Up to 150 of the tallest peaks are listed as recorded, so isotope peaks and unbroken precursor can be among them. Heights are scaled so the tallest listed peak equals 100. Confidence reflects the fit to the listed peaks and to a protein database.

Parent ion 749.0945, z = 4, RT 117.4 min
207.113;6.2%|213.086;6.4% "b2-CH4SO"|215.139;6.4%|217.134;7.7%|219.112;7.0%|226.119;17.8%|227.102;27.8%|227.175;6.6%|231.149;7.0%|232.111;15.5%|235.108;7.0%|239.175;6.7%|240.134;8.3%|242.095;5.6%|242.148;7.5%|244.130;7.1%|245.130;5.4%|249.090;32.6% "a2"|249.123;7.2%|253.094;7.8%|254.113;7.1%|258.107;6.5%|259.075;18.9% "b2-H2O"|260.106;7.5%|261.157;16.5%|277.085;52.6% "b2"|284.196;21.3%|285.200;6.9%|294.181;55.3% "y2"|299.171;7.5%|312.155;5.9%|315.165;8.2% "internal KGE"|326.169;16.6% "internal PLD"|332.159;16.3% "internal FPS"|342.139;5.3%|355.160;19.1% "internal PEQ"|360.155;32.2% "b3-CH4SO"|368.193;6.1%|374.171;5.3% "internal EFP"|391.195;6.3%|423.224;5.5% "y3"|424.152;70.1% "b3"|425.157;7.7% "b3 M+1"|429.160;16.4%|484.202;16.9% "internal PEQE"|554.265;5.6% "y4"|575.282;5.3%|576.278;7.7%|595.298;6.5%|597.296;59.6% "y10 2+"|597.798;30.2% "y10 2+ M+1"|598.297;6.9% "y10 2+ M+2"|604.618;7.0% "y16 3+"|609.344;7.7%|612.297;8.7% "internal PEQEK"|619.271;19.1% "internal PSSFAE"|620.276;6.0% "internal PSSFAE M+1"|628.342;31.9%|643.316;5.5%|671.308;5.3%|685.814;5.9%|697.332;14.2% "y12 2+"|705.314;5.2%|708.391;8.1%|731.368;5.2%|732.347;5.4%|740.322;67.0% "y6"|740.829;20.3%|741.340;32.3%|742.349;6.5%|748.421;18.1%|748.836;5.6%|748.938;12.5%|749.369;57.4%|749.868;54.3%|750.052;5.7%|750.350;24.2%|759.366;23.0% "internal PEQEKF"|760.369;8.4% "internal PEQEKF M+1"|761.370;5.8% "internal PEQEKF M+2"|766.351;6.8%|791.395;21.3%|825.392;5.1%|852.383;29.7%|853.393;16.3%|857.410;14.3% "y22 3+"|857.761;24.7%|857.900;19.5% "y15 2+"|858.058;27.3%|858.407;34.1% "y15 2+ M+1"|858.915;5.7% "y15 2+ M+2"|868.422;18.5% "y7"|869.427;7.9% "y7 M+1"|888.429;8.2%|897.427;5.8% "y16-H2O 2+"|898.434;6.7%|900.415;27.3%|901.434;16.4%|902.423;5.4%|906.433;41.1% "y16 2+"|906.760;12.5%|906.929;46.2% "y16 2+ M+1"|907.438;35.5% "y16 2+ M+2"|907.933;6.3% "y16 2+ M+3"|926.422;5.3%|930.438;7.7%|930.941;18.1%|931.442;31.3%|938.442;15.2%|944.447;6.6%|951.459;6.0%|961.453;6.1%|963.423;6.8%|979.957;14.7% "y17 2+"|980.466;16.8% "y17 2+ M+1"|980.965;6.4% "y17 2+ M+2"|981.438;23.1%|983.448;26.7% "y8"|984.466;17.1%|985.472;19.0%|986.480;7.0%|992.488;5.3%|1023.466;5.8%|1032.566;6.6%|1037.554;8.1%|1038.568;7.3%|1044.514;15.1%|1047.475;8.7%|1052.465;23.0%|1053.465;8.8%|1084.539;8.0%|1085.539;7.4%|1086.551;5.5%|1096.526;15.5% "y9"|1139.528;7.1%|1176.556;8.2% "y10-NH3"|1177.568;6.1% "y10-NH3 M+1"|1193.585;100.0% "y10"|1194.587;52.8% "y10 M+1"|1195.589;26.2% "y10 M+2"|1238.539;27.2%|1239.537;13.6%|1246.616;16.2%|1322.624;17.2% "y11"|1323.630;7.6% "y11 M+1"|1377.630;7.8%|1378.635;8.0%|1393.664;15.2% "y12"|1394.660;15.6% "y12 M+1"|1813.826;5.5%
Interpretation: M(+15.99)EFPEQEKFPSSFAEPLDKGEMEFK, probability 0.99
Modifications: oxidation on M1
Chemical formula: C135H197N29O44S2
Mass error: -0.7 ppm
Matched intensity: 50%
Bonds covered: 15 of 24
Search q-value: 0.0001
From protein: Microtubule-associated protein 2 (Map2, P20357)
Precursor neutral mass: 2992.349 Da
Residues the ladder does not order: M1-E2, P4-K8, S11-F13, G20-E21, F24-K25

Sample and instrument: Sample from Mus musculus. Conditions of this sample: material: whole brain; genotype: wild type (Grb2 fl/fl control). Digestion protease: trypsin. Precursors were fragmented using HCD; instrument: Q Exactive Plus.